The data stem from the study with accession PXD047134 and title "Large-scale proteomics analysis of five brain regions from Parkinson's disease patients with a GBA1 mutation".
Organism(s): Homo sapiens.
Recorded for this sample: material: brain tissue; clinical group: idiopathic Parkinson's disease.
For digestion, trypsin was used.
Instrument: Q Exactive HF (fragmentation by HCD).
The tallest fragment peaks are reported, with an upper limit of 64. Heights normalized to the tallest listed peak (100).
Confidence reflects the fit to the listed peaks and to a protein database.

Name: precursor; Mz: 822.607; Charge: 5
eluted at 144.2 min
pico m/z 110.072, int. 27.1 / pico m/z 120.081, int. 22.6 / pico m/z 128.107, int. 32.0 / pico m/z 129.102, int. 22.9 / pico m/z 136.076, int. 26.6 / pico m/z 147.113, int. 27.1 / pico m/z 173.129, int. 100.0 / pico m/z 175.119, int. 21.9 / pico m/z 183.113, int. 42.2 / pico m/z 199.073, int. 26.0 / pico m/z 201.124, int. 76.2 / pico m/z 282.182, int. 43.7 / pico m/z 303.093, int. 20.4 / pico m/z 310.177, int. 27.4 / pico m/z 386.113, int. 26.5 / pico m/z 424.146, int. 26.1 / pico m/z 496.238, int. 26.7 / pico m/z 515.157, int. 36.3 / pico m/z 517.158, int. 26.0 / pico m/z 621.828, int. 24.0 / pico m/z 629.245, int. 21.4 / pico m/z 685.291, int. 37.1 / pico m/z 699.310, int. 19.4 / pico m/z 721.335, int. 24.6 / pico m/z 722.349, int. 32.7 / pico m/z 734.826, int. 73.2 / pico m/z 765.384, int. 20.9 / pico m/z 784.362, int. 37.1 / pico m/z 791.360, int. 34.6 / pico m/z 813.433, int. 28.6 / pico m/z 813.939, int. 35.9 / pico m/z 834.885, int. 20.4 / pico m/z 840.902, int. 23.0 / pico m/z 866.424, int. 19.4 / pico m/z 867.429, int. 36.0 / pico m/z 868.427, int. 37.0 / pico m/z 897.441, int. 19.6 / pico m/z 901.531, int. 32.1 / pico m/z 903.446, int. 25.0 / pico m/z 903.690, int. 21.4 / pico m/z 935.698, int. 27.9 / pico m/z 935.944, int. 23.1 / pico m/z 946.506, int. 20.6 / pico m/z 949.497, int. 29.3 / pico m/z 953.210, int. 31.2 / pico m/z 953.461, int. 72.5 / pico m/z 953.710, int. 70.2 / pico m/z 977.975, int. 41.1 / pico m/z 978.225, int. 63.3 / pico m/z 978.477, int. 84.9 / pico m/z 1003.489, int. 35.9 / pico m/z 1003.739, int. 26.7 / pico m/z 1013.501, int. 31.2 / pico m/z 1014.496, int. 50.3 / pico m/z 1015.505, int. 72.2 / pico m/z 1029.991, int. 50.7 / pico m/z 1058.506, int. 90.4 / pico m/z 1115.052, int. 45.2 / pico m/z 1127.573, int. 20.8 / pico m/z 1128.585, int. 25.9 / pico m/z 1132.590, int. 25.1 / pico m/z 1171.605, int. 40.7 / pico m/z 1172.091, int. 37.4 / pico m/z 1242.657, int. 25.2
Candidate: VTVAESSSDGRGDNVGHVIIGPSASGMGTTHWNQMLATLR
Confidence in the match: 60%
Could also be: anything else (40%)
Neutral mass: 4107.999 Da
Identified fragments:
mz,ion
110.072,immonium H
173.129,a2
175.119,y1
183.113,b2-H2O
201.124,b2
282.182,b3-H2O
834.885,b17²⁺
946.506,y8
1029.991,y19²⁺
1058.506,y20²⁺
1115.052,y21²⁺
1132.590,y9
1171.605,y22²⁺